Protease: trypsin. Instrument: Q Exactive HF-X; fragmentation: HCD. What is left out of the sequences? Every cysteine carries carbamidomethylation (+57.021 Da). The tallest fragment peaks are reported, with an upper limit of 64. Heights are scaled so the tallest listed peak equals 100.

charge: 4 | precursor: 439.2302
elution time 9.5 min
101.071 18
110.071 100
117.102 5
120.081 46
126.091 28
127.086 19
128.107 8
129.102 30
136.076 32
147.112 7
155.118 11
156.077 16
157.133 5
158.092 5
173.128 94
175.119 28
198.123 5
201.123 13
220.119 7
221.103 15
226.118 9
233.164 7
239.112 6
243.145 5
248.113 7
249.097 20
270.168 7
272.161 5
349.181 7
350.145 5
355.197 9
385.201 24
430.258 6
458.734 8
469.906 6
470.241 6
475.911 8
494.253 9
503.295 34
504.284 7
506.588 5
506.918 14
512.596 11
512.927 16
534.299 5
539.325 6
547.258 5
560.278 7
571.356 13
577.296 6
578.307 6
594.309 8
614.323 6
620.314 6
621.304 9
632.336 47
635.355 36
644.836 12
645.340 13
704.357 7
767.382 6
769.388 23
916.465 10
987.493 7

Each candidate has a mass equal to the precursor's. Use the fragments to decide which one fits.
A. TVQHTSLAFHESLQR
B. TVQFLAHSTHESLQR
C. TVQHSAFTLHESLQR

A, i.e. TVQHTSLAFHESLQR.

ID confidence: firm
Peak labels: 175.12 -> y1, 503.30 -> y4, 632.34 -> y5, 769.39 -> y6, 385.20 -> y6^2+, 916.47 -> y7, 458.73 -> y7^2+, 987.49 -> y8, 494.25 -> y8^2+, 594.31 -> y10^2+, 644.84 -> y11^2+, 475.91 -> y12^3+, 201.12 -> b2, 158.09 -> y1-NH3, 243.15 -> y4-H2O^2+, 614.32 -> y5-H2O, 704.36 -> y12-H2O^2+, 173.13 -> a2, 221.10 -> int(HT-H2O), 239.11 -> int(HT), 272.16 -> int(SLA), 101.07 -> imm(Q), 110.07 -> imm(H), 120.08 -> imm(F), 645.34 -> y11^2+ M+1